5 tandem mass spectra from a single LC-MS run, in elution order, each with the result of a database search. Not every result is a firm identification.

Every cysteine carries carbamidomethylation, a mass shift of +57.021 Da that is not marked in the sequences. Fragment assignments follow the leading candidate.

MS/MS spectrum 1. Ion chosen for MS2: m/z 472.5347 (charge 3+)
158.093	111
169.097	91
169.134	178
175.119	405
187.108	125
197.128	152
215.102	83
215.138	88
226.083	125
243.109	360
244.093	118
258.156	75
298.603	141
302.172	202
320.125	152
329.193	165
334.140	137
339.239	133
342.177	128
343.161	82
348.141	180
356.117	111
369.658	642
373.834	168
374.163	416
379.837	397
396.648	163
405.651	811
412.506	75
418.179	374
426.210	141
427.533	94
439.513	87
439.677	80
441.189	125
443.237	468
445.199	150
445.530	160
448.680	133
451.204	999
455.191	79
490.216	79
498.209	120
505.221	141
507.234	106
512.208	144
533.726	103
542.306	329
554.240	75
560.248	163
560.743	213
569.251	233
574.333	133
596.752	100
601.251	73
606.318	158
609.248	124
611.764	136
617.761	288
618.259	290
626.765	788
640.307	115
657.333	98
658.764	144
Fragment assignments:
- y1, 175.119
- y4, 507.234
- y10++, 601.251
- y11++, 658.764
- y11+++, 439.513
- b2, 215.102
- b3, 343.161
- y1-NH3, 158.093
- y2-CH4SO, 258.156
- y3-CH4SO, 329.193
- y4-CH4SO, 443.237
- y5-CH4SO, 542.306
- y10-CH4SO++, 569.251
- y11-CH4SO++, 626.765
- a2, 187.108
- precursor-CH4SO+++, 451.204
Top candidate: VDQLSNDVNAM[Oxidation]R, carrying a calcium ion in place of two protons (+37.947 Da) at an undetermined site, 40%

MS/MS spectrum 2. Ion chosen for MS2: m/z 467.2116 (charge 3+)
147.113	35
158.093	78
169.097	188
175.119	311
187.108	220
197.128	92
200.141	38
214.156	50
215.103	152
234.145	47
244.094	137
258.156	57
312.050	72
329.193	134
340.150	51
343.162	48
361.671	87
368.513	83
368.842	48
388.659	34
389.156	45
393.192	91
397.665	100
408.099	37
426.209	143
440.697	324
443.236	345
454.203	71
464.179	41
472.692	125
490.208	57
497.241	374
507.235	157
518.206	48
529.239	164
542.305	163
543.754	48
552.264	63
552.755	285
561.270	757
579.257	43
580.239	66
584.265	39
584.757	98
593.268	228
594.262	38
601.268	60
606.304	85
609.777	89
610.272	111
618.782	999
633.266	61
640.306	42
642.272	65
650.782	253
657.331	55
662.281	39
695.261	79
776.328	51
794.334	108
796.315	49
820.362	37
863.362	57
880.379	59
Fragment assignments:
- y1, 175.119
- y3, 393.192
- y4, 507.235
- y5, 606.304
- y8++, 472.692
- y9++, 529.239
- y10++, 593.268
- y11++, 650.782
- b2, 215.103
- b3, 343.162
- b7, 794.334
- y1-NH3, 158.093
- y2-CH4SO, 258.156
- y3-CH4SO, 329.193
- y4-CH4SO, 443.236
- y4-NH3, 490.208
- y5-CH4SO, 542.305
- y8-CH4SO++, 440.697
- y8-NH3++, 464.179
- y9-CH4SO++, 497.241
- y10-CH4SO++, 561.270
- y10-H2O++, 584.265
- y10-NH3++, 584.757
- y11-CH4SO++, 618.782
- y11-NH3++, 642.272
- b7-H2O, 776.328
- a2, 187.108
Top candidate: VDQLSNDVNAM[Oxidation]R + a sodium ion in place of a proton (+21.982 Da) (site open), 90%

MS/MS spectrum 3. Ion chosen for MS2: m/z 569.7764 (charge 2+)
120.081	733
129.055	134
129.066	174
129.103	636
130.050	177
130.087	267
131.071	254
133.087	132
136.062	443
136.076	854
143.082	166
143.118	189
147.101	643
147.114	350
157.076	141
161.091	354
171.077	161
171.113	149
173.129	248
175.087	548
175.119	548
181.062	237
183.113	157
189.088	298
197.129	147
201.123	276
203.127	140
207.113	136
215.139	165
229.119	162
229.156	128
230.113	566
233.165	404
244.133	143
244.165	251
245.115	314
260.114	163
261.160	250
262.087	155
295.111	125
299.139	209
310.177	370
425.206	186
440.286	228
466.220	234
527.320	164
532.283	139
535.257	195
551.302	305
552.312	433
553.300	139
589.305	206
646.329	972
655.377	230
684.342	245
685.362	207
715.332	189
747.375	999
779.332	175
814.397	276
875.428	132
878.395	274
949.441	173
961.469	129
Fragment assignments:
- y1, 147.114
- y5, 535.257
- y7, 779.332
- y8, 878.395
- b2, 261.160
- y1-H2O, 129.103
- y1-NH3, 130.087
- y7-CH4SO, 715.332
- y8-CH4SO, 814.397
- y9-CH4SO, 961.469
- a2, 233.165
- F immonium, 120.081
Top candidate: IFVDEGPSM[Oxidation]K, 35%

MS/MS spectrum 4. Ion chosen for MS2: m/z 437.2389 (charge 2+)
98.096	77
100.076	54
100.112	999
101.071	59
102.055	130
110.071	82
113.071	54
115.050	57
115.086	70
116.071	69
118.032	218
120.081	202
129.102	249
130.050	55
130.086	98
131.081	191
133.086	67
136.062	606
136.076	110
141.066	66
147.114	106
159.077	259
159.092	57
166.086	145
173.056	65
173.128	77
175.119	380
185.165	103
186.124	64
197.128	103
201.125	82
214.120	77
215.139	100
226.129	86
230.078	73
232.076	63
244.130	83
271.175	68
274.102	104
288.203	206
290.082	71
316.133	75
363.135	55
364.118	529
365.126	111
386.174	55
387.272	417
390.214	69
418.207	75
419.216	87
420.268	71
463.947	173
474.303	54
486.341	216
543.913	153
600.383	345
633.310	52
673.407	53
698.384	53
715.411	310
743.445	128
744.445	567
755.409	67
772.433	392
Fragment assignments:
- y1, 175.119
- y2, 288.203
- y3, 387.272
- y4, 486.341
- y5, 600.383
- y6, 715.411
- y7, 772.433
- b2, 159.077
- b3, 274.102
- y2-NH3, 271.175
- y6-NH3, 698.384
- y7-NH3, 755.409
- b2-H2O, 141.066
- a2, 131.081
Top candidate: TGDNVVIR, 90%

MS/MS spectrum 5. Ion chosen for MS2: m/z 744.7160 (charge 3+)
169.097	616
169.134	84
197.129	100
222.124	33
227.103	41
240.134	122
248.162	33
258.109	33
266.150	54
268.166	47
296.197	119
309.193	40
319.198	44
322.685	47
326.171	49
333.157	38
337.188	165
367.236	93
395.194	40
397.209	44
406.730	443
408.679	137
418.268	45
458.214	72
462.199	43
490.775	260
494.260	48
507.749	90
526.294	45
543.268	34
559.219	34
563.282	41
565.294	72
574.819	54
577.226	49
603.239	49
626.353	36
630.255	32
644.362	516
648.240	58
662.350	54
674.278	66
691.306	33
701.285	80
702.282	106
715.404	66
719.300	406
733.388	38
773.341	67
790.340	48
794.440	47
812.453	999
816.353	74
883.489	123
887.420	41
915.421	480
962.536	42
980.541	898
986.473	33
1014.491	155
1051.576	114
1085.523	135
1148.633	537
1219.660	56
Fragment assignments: none made
Top candidate: unidentified

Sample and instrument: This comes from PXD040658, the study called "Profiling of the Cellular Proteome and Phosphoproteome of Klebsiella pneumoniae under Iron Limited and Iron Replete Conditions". Material from Escherichia coli was analysed. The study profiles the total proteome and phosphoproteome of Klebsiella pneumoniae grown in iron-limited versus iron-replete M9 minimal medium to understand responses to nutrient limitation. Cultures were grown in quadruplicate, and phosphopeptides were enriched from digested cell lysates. Cells lysed in SDS with sonication, reduced, alkylated, acetone precipitated, trypsin/LysC digested; TiO2 phosphopeptide enrichment, STAGE tip cleanup; Evosep One, 15 cm PepSep column, 44-min gradient, Orbitrap Exploris 240 HCD, label-free quantification. The sample: strain: ATCC 700721; material: cells; treatment: iron replete (10 µM FeSO4); medium: M9 minimal medium; extract: phosphopeptide enrichment (TiO2). Cleavage enzyme: trypsin. The instrument in this experiment was Orbitrap Exploris 240; ions were fragmented by HCD.